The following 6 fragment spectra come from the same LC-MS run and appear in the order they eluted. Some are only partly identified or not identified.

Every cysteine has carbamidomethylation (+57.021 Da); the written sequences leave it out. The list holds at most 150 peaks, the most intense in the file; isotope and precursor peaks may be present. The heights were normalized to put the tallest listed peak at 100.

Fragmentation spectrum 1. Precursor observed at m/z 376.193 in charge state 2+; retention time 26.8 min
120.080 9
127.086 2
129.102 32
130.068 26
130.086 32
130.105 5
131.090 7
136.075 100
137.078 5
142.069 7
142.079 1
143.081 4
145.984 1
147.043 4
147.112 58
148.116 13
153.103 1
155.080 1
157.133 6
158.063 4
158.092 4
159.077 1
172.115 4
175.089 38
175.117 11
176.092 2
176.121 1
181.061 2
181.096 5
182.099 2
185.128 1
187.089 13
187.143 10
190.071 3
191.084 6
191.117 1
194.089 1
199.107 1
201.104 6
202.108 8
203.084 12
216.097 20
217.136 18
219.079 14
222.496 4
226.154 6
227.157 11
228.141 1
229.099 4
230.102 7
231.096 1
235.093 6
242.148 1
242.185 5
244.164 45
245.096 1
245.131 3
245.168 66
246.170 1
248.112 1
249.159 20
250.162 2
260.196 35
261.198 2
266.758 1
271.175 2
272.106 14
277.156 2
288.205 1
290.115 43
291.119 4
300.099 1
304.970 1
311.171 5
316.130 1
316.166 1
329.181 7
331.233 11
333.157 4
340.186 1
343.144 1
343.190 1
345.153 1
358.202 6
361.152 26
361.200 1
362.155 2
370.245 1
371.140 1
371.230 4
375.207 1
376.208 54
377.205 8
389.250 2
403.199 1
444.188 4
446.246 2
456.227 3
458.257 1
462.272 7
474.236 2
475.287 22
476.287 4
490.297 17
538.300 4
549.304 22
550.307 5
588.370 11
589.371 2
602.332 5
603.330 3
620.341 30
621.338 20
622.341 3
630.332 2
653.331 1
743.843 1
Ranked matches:
1) MASMAIK, probability 99%
Identified fragments: 147.112 y1, 260.196 y2, 331.233 y3, 462.272 y4, 549.304 y5, 620.341 y6, 203.084 b2, 290.115 b3, 129.102 y1-18, 130.086 y1-17, 242.185 y2-18, 602.332 y6-18, 272.106 b3-18, 175.089 a2, 316.166 internal MAI, 361.152 internal ASMA, 403.199 internal SMAI, 130.105 y1-18 isotope, 131.090 y1-17 isotope, 148.116 y1 isotope, 176.092 a2 isotope, 261.198 y2 isotope, 291.119 b3 isotope, 362.155 internal ASMA isotope, 550.307 y5 isotope, 603.330 y6-18 isotope, 621.338 y6 isotope, 622.341 y6 2nd isotope

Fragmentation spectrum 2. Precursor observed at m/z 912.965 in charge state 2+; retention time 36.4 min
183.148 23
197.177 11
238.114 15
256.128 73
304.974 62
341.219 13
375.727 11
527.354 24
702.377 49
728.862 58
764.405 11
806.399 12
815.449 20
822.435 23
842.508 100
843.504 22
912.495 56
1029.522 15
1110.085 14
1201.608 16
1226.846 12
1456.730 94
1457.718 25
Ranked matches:
1) SAPLPSATAHQQQLYGR, probability 90%
Identified fragments: 764.405 y6, 1029.522 y8, 1201.608 y10, 1456.730 y13, 728.862 y13^2, 256.128 b3

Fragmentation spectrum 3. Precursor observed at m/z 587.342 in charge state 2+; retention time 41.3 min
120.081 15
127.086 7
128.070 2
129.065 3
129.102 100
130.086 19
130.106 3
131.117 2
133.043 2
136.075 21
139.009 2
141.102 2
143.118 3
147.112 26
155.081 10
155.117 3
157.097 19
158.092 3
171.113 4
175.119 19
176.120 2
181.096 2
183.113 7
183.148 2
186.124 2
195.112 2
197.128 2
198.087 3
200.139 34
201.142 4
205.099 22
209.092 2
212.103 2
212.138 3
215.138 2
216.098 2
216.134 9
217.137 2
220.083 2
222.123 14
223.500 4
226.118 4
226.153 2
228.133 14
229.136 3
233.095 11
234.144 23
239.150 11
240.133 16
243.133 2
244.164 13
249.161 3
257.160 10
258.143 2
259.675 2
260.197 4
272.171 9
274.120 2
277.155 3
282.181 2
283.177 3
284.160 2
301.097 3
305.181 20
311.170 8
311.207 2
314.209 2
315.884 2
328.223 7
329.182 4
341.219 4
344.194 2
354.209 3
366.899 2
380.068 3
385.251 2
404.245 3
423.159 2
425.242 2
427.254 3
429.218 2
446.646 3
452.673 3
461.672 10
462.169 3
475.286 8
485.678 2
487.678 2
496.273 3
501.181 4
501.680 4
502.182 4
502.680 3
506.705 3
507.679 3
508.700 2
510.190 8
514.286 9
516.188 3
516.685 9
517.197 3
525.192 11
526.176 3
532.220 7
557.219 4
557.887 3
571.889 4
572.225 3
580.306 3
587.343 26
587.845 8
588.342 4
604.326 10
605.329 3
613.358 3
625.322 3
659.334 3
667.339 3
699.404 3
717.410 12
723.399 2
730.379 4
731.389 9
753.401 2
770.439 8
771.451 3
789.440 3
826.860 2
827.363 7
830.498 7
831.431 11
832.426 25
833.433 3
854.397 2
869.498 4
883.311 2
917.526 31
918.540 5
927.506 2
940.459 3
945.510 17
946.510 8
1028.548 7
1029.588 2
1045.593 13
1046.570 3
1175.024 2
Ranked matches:
1) KQSLLEAVASK, probability 99%
Identified fragments: 147.112 y1, 234.144 y2, 305.181 y3, 404.245 y4, 475.286 y5, 604.326 y6, 717.410 y7, 830.498 y8, 917.526 y9, 1045.593 y10, 257.160 b2, 344.194 b3, 699.404 b6, 770.439 b7, 869.498 b8, 514.286 b10^2, 129.102 y1-18, 130.086 y1-17, 216.134 y2-18, 1028.548 y10-17, 239.150 b2-18, 240.133 b2-17, 753.401 b7-17, 587.343 parent^2, 258.143 internal VAS, 311.170 internal QSL-18, 314.209 internal SLL, 329.182 internal QSL, 427.254 internal LLEA, 130.106 y1-18 isotope, 217.137 y2-18 isotope, 587.845 parent^2 isotope, 588.342 parent^2 2nd isotope, 605.329 y6 isotope

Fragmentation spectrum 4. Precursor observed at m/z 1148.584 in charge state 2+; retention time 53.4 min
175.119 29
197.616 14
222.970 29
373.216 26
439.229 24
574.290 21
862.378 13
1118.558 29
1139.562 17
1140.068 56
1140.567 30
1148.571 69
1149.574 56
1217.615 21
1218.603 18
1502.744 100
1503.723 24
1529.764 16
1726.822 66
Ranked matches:
1) QINTLSHGEVVCAVTISNPTR, probability 90%
Identified fragments: 175.119 y1, 373.216 y3, 574.290 y5, 1118.558 y10, 1217.615 y11, 1502.744 y14, 1726.822 y16, 439.229 b4-18, 1139.562 parent-18^2, 1140.068 parent-17^2, 1140.567 parent-17^2 isotope

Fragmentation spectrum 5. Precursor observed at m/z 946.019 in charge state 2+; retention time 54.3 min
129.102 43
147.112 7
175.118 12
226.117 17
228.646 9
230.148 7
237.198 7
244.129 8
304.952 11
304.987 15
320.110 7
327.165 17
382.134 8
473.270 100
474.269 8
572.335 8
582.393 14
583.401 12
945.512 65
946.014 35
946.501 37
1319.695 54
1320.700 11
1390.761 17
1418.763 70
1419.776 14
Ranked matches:
1) AAARPNPTAILNEVPQTK, probability 60%
Identified fragments: 147.112 y1, 473.270 y4, 572.335 y5, 1319.695 b13, 1418.763 b14, 129.102 y1-18, 230.148 y2-18, 1390.761 a14, 946.014 parent^2, 226.117 internal PQ, 327.165 internal PQT, 474.269 y4 isotope, 1320.700 b13 isotope, 1419.776 b14 isotope

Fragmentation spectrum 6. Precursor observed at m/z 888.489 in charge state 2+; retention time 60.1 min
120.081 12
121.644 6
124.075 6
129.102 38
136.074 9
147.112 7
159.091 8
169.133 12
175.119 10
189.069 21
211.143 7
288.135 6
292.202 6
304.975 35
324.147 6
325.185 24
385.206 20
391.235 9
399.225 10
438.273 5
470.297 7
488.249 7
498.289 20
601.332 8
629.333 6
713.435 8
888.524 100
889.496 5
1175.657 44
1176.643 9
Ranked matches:
1) IPVQYPHEVPQISIR, probability 90%
Identified fragments: 175.119 y1, 713.435 y6, 1175.657 y10, 211.143 b2, 438.273 b4, 601.332 b5, 292.202 b3-18, 325.185 internal PVQ, 488.249 internal PVQY, 136.074 immonium Y

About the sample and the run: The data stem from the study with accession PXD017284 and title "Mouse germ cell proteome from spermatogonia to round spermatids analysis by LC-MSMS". The specimen is from Mus musculus. The sample: material: male germ cells; fraction: fraction 4. The proteins were cleaved with trypsin. These are HCD spectra acquired on Q Exactive HF.